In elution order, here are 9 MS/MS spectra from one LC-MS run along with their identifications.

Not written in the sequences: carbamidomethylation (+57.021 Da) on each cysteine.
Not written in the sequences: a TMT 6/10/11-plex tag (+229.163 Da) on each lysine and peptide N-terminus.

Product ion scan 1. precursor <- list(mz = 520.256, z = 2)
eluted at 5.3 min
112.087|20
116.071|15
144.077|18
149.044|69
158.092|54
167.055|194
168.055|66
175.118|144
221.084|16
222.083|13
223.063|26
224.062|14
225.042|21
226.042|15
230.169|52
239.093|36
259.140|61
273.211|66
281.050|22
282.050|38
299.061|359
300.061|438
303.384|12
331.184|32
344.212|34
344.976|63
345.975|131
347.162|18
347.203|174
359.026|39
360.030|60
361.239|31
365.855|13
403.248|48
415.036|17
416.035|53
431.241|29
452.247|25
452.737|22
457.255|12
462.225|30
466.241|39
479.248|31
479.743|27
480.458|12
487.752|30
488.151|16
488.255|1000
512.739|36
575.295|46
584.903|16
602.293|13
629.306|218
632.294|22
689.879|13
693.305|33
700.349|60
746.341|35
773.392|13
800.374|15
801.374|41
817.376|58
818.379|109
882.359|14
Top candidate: NSM(+15.99)DATR
Match probability: 90%
Lower-ranked matches: none
Modifications: oxidation on M3
Elemental formula: C37[13C]4H71N12[15N]O16S
Calculated mass: 1038.4967 Da
Bond coverage: 5 of 6
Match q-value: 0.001
Measured neutral mass: 1038.497 Da
Fragment matches:
112.087 immonium R-17
158.092 y1-17
175.118 y1
230.169 whole tag
259.140 y2-17
344.212 b1
347.203 y3
403.248 a2
431.241 b2
462.225 y4
488.255 parent-64(2+)
629.306 b4-64
632.294 y6-64
693.305 b4
700.349 b5-64

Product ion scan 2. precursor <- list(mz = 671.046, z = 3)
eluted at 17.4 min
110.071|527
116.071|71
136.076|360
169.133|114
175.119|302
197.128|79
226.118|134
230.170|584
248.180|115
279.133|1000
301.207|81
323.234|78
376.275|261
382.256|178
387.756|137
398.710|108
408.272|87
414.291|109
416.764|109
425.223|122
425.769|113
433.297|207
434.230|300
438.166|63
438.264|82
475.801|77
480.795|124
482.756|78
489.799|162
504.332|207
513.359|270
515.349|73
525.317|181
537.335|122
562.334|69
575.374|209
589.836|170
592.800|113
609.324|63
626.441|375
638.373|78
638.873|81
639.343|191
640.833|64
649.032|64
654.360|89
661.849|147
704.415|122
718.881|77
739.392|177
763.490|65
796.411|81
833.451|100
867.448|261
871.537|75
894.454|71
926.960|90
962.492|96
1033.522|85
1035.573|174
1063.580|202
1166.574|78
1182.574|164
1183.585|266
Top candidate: ALVIHSQAEEEAAGK
Match probability: 99%
Lower-ranked matches: none
Modifications: only the fixed ones
Elemental formula: C82[13C]8H149N21[15N]2O28
Calculated mass: 2010.1151 Da
Bond coverage: 14 of 14
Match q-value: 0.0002
Species: Gallus gallus
Measured neutral mass: 2010.116 Da
Fragment matches:
110.071 immonium H
230.170 whole tag
301.207 b1
376.275 y1
382.256 b5(2+)
414.291 b2
416.764 b6-18(2+)
425.769 b6(2+)
433.297 y2
480.795 b7-18(2+)
489.799 b7(2+)
504.332 y3
513.359 b3
525.317 b8(2+)
575.374 y4
589.836 b9(2+)
626.441 b4
654.360 b10(2+)
704.415 y5
718.881 b11(2+)
763.490 b5
833.451 y6
962.492 y7
1033.522 y8

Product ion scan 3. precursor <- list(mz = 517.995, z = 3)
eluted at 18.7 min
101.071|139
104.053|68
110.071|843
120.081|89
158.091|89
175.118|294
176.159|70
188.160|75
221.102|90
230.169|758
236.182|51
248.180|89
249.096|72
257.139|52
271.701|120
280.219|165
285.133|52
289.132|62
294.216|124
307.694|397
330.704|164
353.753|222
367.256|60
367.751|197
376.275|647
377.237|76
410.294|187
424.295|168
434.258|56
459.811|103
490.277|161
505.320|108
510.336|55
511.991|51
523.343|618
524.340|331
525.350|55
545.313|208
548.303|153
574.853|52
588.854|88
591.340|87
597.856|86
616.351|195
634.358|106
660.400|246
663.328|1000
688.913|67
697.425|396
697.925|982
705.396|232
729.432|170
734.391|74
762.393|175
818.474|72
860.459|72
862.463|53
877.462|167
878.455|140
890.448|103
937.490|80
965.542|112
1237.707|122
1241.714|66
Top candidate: KFLAEEK
Match probability: 99%
Lower-ranked matches: none
Modifications: only the fixed ones
Elemental formula: C64[13C]12H125N12[15N]3O18
Calculated mass: 1550.9641 Da
Bond coverage: 6 of 6
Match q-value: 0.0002
Species: Gallus gallus
Measured neutral mass: 1550.963 Da
Fragment matches:
120.081 immonium F
230.169 whole tag
294.216 b1(2+)
367.751 b2(2+)
376.275 y1
424.295 b3(2+)
459.811 b4(2+)
505.320 y2
511.991 parent-18(3+)
524.340 b5(2+)
588.854 b6(2+)
616.351 y3-18
634.358 y3
705.396 y4
818.474 y5
965.542 y6
Another precursor seems to contribute: FGNDVQHFK, charge 3, m/z 517.29; its peaks: b2 434.258, y2 523.343, b3 548.303, y3 660.400, b4 663.328, b5 762.393

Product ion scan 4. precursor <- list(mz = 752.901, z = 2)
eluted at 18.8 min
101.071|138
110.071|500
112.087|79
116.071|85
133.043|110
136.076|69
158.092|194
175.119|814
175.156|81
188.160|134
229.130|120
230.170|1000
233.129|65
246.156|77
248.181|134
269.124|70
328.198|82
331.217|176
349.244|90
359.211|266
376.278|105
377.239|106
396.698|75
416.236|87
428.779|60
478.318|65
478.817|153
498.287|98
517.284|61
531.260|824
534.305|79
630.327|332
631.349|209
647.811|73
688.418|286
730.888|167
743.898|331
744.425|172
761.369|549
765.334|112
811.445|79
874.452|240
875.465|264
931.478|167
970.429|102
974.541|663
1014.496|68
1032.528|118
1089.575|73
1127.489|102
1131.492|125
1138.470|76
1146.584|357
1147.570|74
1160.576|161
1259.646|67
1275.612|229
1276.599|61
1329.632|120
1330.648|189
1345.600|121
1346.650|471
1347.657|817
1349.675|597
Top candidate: EGDVMIGTQVAR
Match probability: 99%
Lower-ranked matches: none
Modifications: only the fixed ones
Elemental formula: C60[13C]4H110N17[15N]O21S
Calculated mass: 1503.7918 Da
Bond coverage: 11 of 11
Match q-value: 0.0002
Measured neutral mass: 1503.787 Da
Fragment matches:
101.071 immonium Q
112.087 immonium R-17
158.092 y1-17
175.119 y1
229.130 y2-17
230.170 whole tag
246.156 y2
328.198 y3-17
331.217 a1
359.211 b1
416.236 b2
531.260 b3
630.327 b4
631.349 y6
743.898 parent-18(2+)
744.425 y7
761.369 b5
874.452 b6
875.465 y8
931.478 b7
974.541 y9
1032.528 b8
1089.575 y10
1146.584 y11
1160.576 b9
1259.646 b10

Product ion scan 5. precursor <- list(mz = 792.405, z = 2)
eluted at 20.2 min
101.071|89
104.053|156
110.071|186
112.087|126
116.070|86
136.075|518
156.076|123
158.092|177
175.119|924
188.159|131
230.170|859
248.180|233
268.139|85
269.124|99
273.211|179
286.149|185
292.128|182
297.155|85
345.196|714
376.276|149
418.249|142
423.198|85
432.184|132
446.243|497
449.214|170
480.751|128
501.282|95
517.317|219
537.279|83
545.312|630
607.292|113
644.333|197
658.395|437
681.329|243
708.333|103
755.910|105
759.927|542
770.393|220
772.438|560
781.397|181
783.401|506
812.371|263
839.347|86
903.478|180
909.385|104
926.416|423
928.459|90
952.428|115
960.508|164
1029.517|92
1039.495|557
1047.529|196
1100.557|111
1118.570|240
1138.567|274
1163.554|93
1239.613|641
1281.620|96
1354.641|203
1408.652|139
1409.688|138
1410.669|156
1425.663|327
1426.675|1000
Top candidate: DTVLNMGSAYQR
Match probability: 99%
Lower-ranked matches: none
Modifications: only the fixed ones
Elemental formula: C64[13C]4H111N18[15N]O22S
Calculated mass: 1582.7976 Da
Bond coverage: 11 of 11
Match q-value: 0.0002
Species: Gallus gallus
Measured neutral mass: 1582.795 Da
Fragment matches:
101.071 immonium Q
104.053 immonium M
112.087 immonium R-17
136.075 immonium Y
158.092 y1-17
175.119 y1
230.170 whole tag
286.149 y2-17
292.128 YQ internal
345.196 b1
418.249 a2
446.243 b2
449.214 y3-17
517.317 a3
537.279 y4
545.312 b3
658.395 b4
681.329 y6
772.438 b5
783.401 parent-18(2+)
812.371 y7
903.478 b6
909.385 y8-17
926.416 y8
960.508 b7
1029.517 b8-18
1039.495 y9
1047.529 b8
1100.557 b9-18
1118.570 b9
1138.567 y10
1239.613 y11
1281.620 b10
1409.688 b11

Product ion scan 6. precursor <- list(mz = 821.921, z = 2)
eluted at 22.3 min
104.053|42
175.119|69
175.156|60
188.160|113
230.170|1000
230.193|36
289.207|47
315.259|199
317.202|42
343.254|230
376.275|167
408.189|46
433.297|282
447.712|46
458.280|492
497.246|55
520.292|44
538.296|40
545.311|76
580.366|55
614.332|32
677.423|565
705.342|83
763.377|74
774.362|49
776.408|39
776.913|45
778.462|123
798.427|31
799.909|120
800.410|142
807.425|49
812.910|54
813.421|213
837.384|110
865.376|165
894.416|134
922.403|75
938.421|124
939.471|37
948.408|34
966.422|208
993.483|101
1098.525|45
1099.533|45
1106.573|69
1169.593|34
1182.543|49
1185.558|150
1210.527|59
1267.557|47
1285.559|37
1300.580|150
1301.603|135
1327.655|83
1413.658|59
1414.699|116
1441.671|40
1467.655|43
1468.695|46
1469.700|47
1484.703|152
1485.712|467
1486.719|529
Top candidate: IDSCCTPFGK
Match probability: 99%
Lower-ranked matches: none
Modifications: only the fixed ones
Elemental formula: C65[13C]8H117N15[15N]2O21S2
Calculated mass: 1641.8260 Da
Bond coverage: 9 of 9
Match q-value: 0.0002
Species: Gallus gallus
Measured neutral mass: 1641.827 Da
Fragment matches:
230.170 whole tag
315.259 a1
343.254 b1
376.275 y1
433.297 y2
458.280 b2
545.311 b3
580.366 y3
677.423 y4
705.342 b4
778.462 y5
812.910 parent-18(2+)
865.376 b5
938.421 a6
948.408 b6-18
966.422 b6
1098.525 y7
1099.533 y7 isotope
1182.543 a8
1185.558 y8
1210.527 b8
1267.557 b9
1300.580 y9

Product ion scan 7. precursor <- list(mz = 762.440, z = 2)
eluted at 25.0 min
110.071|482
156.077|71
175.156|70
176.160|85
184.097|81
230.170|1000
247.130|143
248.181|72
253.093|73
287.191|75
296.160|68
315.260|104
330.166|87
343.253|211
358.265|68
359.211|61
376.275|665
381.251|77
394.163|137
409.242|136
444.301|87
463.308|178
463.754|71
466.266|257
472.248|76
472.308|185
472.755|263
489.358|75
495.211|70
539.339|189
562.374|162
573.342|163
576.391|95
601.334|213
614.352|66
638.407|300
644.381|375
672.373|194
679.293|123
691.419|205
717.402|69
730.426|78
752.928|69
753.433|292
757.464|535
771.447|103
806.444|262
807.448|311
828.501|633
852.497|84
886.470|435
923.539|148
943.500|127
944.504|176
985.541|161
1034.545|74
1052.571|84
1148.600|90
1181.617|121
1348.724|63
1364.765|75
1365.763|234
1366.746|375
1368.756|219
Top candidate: LEEAVDVYK
Match probability: 99%
Lower-ranked matches: none
Modifications: only the fixed ones
Elemental formula: C64[13C]8H116N12[15N]2O21
Calculated mass: 1522.8649 Da
Bond coverage: 8 of 8
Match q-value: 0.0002
Species: Gallus gallus
Measured neutral mass: 1522.865 Da
Fragment matches:
230.170 whole tag
315.260 a1
343.253 b1
358.265 y1-18
376.275 y1
444.301 a2
539.339 y2
573.342 a3
601.334 b3
638.407 y3
644.381 a4
672.373 b4
753.433 y4
771.447 b5
852.497 y5
886.470 b6
923.539 y6
985.541 b7
1052.571 y7
1148.600 b8
1181.617 y8

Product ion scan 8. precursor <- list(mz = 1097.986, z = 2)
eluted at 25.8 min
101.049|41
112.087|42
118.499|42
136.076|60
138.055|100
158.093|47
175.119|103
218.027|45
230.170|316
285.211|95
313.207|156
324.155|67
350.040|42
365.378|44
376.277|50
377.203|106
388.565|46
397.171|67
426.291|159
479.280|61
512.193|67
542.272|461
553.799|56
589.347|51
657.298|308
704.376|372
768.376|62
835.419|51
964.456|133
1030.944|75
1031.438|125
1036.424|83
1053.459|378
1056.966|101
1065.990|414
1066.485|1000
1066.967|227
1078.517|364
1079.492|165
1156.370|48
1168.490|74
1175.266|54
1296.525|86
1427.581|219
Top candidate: M(+15.99)LYDMENPPSDDYFGR
Match probability: 90%
Lower-ranked matches: none
Modifications: oxidation on M1
Elemental formula: C93[13C]4H140N21[15N]O32S2
Calculated mass: 2193.9550 Da
Bond coverage: 7 of 15
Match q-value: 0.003
Species: Gallus gallus
Measured neutral mass: 2193.957 Da
Fragment matches:
112.087 immonium R-17
136.076 immonium Y
158.093 y1-17
175.119 y1
230.170 whole tag
377.203 b1
397.171 PPSD internal
426.291 b2-64
512.193 PPSDD internal
542.272 y4
657.298 y5
704.376 b4-64
768.376 b4
835.419 b5-64
964.456 b6-64
1036.424 y9-17
1053.459 y9
1296.525 y11
1427.581 y12

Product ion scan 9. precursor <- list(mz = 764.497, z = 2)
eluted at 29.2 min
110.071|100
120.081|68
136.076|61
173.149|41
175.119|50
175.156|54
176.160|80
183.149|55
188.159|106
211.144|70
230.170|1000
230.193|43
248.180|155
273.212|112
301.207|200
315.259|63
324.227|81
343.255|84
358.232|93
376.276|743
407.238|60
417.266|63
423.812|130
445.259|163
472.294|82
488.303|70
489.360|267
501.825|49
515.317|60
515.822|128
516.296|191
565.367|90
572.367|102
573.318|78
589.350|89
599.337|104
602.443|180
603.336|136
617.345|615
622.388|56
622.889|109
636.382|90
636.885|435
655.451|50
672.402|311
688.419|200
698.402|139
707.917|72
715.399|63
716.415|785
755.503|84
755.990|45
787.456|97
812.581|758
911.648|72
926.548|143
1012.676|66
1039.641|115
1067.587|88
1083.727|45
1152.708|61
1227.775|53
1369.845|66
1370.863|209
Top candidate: AGSATVPLLIK
Match probability: 99%
Lower-ranked matches: none
Modifications: only the fixed ones
Elemental formula: C65[13C]8H128N14[15N]2O18
Calculated mass: 1526.9802 Da
Bond coverage: 9 of 10
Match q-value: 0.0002
Species: Gallus gallus
Measured neutral mass: 1526.979 Da
Fragment matches:
183.149 PL-28 internal
211.144 PL internal
230.170 whole tag
273.212 a1
301.207 b1
324.227 PLL internal
358.232 b2
376.276 y1
417.266 a3
445.259 b3
488.303 a4
489.360 y2
516.296 b4
589.350 a5
599.337 b5-18
602.443 y3
617.345 b5
688.419 a6
698.402 b6-18
716.415 b6
755.990 parent-17(2+)
812.581 y5
911.648 y6
926.548 b8
1039.641 b9
1083.727 y8
1152.708 b10
1227.775 y10

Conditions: In terms of species, the sample is from Gallus gallus. Recorded for this sample: strain: specific-pathogen-free chicken; material: bursa of Fabricius; fraction: 5. Proteins were digested with trypsin. The mass spectrometer used was Q Exactive Plus, with HCD as the fragmentation method.